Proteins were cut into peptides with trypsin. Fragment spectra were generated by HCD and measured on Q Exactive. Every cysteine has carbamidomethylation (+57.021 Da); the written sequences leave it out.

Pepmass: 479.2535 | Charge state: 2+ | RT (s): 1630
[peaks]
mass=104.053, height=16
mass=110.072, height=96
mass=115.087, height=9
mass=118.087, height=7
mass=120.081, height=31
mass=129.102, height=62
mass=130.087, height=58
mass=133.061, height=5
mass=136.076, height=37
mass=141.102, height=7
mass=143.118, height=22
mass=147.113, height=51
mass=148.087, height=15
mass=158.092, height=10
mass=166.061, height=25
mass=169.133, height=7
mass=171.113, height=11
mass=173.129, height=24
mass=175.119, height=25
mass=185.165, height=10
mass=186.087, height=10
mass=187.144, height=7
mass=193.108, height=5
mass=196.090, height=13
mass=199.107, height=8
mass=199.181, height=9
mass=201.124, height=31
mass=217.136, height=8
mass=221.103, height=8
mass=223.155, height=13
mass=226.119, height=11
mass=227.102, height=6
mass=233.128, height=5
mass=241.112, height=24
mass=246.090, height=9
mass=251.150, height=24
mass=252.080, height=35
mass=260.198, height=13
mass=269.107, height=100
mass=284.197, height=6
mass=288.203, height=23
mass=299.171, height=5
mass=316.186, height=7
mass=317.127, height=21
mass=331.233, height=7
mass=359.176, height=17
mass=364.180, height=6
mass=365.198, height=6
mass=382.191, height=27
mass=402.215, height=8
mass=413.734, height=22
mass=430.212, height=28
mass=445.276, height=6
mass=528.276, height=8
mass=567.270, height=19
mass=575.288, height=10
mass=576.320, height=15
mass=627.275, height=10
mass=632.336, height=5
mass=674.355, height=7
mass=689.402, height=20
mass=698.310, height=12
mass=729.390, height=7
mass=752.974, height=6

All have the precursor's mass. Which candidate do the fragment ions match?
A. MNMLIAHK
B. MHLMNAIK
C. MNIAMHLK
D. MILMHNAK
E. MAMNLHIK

B.

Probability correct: 0.99
Identified fragments: y1 (147.113); y2 (260.198); y3 (331.233); y4 (445.276); y5 (576.320); y6 (689.402); y7++ (413.734); b2 (269.107); b3 (382.191); b5 (627.275); b6 (698.310); y1-H2O (129.102); y1-NH3 (130.087); b3-H2O (364.180); a2 (241.112); NA-CO internal (158.092); NA internal (186.087); HL-CO internal (223.155); MN internal (246.090); HL internal (251.150); NAI internal (299.171); MNA internal (317.127); LMN internal (359.176); LMNA internal (430.212); immonium M (104.053); immonium H (110.072)